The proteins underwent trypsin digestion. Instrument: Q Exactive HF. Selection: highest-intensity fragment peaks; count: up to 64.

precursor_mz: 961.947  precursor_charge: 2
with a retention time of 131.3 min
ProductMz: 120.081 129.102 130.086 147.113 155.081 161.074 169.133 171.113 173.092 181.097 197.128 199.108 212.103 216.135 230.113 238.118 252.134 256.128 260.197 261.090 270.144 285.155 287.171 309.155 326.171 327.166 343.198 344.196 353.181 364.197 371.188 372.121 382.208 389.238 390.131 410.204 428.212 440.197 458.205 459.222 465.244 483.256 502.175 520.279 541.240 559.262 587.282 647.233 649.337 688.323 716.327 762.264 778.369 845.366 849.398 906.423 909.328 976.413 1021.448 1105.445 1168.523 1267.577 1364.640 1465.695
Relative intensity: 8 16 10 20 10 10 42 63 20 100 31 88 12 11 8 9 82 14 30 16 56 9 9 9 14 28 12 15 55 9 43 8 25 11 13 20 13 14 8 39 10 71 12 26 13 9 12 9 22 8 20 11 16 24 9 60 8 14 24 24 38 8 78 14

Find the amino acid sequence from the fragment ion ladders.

The uncharged mass of the precursor at m/z 961.947 (2+) is 1921.879 Da.

From a start of water plus a proton (19.018), the y ions read from the C-terminal end:
y1 147.113: +128.095 = K
y2 260.197: +113.084 = L/I
y3 389.238: +129.041 = E
y4 520.279: +131.041 = M
y6 778.369: +258.090 = a gap consistent with E + E
y7 849.398: +71.029 = A
y8 906.423: +57.025 = G
y9 1021.448: +115.025 = D
y10 1168.523: +147.075 = F
y11 1267.577: +99.054 = V
y12 1364.640: +97.063 = P
y13 1465.695: +101.055 = T
From the last y ion to the whole peptide (MH+): 457.19 = unidentified residues

b-ion series, N-terminus onward, starting at 1.007 (a proton):
b ion 458.205: +457.198 = unidentified residues
b ion 559.262: +101.057 = T

Result: <457.198>TPVFDGA<258.090>MELK, incomplete where a mass is shown. L = Leu or Ile.

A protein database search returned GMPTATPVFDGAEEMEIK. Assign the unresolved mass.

457.198 = GMPTA (calculated 457.200)
258.090 = EE (calculated 258.085)
Calculated mass 1921.880 Da; observed 1921.879 Da.

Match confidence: 99%
Fragment assignments: imm F (120.081), y1-H2O (129.102), y1-NH3 (130.086), y1 (147.113), a2 (161.074), internal PTA-H2O (252.134), y2 (260.197), internal PTA (270.144), internal PVF (344.196), internal EEM-H2O (372.121), y3 (389.238), internal EEM (390.131), b5-H2O (440.197), b5 (458.205), internal PVFD (459.222), y4 (520.279), b6-H2O (541.240), b6 (559.262), internal PVFDGA (587.282), y6 (778.369), y7 (849.398), y8 (906.423), y9 (1021.448), y10 (1168.523), y11 (1267.577), y12 (1364.640), y13 (1465.695)